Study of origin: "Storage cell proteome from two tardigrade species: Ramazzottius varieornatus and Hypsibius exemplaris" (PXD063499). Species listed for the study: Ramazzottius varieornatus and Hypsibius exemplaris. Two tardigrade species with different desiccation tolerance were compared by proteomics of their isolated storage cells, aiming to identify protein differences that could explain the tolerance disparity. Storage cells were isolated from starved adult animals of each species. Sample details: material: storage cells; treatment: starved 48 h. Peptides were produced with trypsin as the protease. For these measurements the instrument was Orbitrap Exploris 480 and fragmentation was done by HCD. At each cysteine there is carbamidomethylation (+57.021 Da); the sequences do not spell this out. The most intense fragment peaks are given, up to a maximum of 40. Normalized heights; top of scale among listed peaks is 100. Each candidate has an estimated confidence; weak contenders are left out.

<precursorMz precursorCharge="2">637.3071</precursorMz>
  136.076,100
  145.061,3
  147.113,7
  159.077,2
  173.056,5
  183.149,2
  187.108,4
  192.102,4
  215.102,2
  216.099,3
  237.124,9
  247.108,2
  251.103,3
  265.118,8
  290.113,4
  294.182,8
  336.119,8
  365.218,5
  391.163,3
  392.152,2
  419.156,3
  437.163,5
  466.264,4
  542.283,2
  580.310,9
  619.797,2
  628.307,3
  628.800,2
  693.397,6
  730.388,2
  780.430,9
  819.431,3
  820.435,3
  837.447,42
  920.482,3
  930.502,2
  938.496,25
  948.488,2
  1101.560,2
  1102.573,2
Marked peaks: 147.113: y1 +K, 294.182: y2 +F, 365.218: y3 +A, 466.264: y4 +T, 580.310: y5 +N, 693.397: y6 +I, 780.430: y7 +S, 837.447: y8 +G, 938.496: y9 +T, 1101.560: y10 +Y, 173.056: b2 +GD, 336.119: b3 +Y, 437.163: b4 +T, 819.431: y8-H2O, 920.482: y9-H2O, 542.283: y10-H2O++, 419.156: b4-H2O, 145.061: a2, 628.307: prec-H2O++, 628.800: prec-NH3++, 159.077: int TG, 216.099: int NT, 237.124: int YT-CO, 247.108: int YT-H2O, 265.118: int YT, 136.076: Imm-Y, 820.435: y8-H2O M+1
Proposed peptides:
1) GDYTGSINTAFK 0.99
Modified residues: none
Theoretical neutral mass: 1272.5986 Da
From protein: Uncharacterized protein (RvY_02388-1, A0A1D1UMW5)
Protein positions: 156-167
Taxon: Ramazzottius varieornatus
Order not shown by the fragments: G1-D2